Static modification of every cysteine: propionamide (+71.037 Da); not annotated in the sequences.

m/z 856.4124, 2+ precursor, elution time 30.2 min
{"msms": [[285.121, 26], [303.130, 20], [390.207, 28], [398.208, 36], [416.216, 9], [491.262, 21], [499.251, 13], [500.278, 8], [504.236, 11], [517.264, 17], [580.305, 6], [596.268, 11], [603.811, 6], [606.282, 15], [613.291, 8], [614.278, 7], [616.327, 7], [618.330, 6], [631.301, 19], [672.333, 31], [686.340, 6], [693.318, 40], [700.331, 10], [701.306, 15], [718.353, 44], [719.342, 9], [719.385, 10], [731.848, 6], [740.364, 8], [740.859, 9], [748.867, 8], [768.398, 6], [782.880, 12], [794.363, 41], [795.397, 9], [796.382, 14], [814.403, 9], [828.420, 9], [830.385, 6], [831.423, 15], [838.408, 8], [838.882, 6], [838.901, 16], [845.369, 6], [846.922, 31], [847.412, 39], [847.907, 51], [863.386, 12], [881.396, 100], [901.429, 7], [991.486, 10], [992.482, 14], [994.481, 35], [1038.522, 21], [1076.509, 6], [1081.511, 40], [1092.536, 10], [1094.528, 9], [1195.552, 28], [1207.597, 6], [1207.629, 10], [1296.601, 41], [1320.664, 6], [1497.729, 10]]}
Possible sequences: {"SQSLTNSLSTSDTSQR": "secure"}
PTMs: none; Calculated monoisotopic mass: 1710.8020 Da; Error: +4.8 ppm; Matched intensity: 64%; Cleavages seen: 12 of 15; Protein's organism: Homo sapiens; Precursor neutral mass: 1710.810 Da; Order taken from the database: S1-Q2, S14-R16
Fragment ions:
| m/z | ion |
|---|---|
| 285.12 | b3-18 |
| 303.13 | b3 |
| 390.21 | y3 |
| 398.21 | b4-18 |
| 416.22 | b4 |
| 491.26 | y4 |
| 499.25 | b5-18 |
| 517.26 | b5 |
| 606.28 | y5 |
| 613.29 | b6-18 |
| 614.28 | b6-17 |
| 631.30 | b6 |
| 693.32 | y6 |
| 700.33 | b7-18 |
| 701.31 | b7-17 |
| 748.87 | y14^2+ |
| 794.36 | y7 |
| 814.40 | b8-17 |
| 831.42 | b8 |
| 847.41 | precursor-18^2+ |
| 847.91 | precursor-17^2+ |
| 863.39 | y8-18 |
| 881.40 | y8 |
| 901.43 | b9-17 |
| 994.48 | y9 |
| 1081.51 | y10 |
| 1195.55 | y11 |
| 1296.60 | y12 |
Likely co-fragmented peptide: LRTEGDGVYTLNNEK, 2+, precursor 854.93. Ions: b6 672.33, b8 828.42, b9 991.49, b10 1092.54

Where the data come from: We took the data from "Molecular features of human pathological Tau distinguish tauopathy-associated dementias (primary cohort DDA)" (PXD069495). Organism(s): Homo sapiens. Conditions of this sample: material: cerebral cortex; clinical group: chronic traumatic encephalopathy; extract: sarkosyl-insoluble fraction. The digest was prepared with trypsin. The experiment used timsTOF Pro as its mass spectrometer.